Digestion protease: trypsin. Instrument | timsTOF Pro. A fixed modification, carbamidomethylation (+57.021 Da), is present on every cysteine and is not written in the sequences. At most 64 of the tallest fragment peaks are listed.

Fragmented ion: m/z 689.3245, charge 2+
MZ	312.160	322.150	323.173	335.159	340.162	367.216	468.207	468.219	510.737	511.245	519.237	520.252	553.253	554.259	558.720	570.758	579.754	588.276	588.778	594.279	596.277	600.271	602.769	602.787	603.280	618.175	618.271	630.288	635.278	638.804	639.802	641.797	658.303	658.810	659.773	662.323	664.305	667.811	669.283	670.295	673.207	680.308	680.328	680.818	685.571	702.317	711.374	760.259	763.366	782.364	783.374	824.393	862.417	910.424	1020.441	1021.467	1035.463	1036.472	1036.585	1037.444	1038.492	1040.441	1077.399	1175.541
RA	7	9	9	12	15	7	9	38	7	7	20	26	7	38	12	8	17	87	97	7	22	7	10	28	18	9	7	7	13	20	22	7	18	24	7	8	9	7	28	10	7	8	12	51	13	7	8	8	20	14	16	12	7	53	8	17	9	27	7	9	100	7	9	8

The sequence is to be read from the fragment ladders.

With m/z 689.3245 and charge 2+, the precursor has a neutral mass of 1376.634 Da.

For the y series, read from the C-terminus and start from water plus a proton (19.018):
y 554.259: +535.241 = a gap, not read here
y 669.283: +115.024 = D
y 782.364: +113.081 = L/I
y 910.424: +128.060 = Q
y 1038.492: +128.068 = Q
y 1175.541: +137.049 = H
Gap from the last y ion to MH+: 202.10 = maybe T + T

b series, N-terminal end first, starting from the mass of a proton (1.007):
b 340.162: +339.155 = a gap, not read here
b 468.219: +128.057 = Q
b 596.277: +128.058 = Q
b 824.393: +228.116 = perhaps D + L/I, or E + V (order unknown)
Gap between the last b ion and the whole peptide (MH+, less water): 535.24 = a gap, not read here

From these steps alone: <gap 202.10>HQQLD<gap 535.241>. L stands for leucine or isoleucine, which have the same mass.

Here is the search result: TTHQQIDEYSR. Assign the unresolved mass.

TT accounts for the 202.10 gap (calc. 202.095).
EYSR accounts for the 535.241 gap (calc. 535.239).
The peptide's calculated mass is 1376.632 Da.

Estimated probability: 99%
Fragment assignments: {"554.259": "y4+", "669.283": "y5+ +D", "782.364": "y6+ +I", "910.424": "y7+ +Q", "1038.492": "y8+ +Q", "1175.541": "y9+ +H", "588.276": "y9++", "638.804": "y10++ +T", "340.162": "b3+ +TTH", "468.219": "b4+ +Q", "596.277": "b5+ +Q", "824.393": "b7+ +ID", "1021.467": "y8-NH3+", "510.737": "y8-H2O++", "579.754": "y9-NH3++", "630.288": "y10-NH3++", "322.150": "b3-H2O+", "680.308": "prec-H2O++", "680.818": "prec-NH3++", "588.778": "y9++ iso1"}